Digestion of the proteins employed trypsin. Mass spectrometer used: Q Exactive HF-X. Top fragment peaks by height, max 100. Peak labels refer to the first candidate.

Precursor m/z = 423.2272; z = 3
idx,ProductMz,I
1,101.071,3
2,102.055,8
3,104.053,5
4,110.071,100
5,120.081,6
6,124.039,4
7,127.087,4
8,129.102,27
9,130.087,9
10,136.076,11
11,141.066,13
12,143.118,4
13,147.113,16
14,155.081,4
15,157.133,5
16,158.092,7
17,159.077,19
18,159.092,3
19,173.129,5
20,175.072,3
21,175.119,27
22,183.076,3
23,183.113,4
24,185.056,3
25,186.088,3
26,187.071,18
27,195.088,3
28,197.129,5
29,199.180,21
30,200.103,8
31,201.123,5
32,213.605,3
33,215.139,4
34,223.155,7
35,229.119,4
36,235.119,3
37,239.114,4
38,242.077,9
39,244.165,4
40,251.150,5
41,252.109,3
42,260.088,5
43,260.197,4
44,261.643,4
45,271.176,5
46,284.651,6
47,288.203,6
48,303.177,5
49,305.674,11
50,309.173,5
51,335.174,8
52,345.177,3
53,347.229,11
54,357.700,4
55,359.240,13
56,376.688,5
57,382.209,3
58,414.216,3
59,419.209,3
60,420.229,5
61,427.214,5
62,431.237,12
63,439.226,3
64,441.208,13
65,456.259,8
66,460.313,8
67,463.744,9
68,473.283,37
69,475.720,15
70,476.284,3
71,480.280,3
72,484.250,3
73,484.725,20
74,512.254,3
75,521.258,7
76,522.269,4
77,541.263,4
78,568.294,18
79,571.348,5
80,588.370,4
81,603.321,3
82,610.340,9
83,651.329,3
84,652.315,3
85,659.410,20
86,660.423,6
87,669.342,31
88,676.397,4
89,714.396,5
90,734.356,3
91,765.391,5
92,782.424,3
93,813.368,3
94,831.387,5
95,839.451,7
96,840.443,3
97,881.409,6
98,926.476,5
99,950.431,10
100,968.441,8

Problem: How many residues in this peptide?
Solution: Residue count: 11.

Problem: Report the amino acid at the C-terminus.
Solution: Arginine (R)

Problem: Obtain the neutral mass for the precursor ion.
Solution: The expression (m/z − 1.00728) × 3 evaluates to 1266.660 Da.

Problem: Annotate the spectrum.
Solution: {"immonium Q": 101.071, "immonium H": 110.071, "y1-NH3": 158.092, "y1": 175.119, "a2": 199.180, "DSG-H2O internal": 242.077, "DSG internal": 260.088, "y4++": 284.651, "y2": 303.177, "y5++": 335.174, "y3-NH3": 414.216, "y7++": 420.229, "y3": 431.237, "y8++": 463.744, "y9-H2O++": 512.254, "y9++": 521.258, "y4": 568.294, "y5-H2O": 651.329, "y5-NH3": 652.315, "y5": 669.342, "y6-NH3": 765.391, "y6": 782.424, "y7": 839.451, "y8": 926.476}

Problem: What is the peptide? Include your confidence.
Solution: LLDSGITHQQR (strong, 90%)
Likely interfering peptide: HIRDETESLHNALR/4 at m/z 423.47, with b2 251.150, y2 288.203, y3 359.240, y4 473.283, y5 610.340, b7 881.409, b8 968.441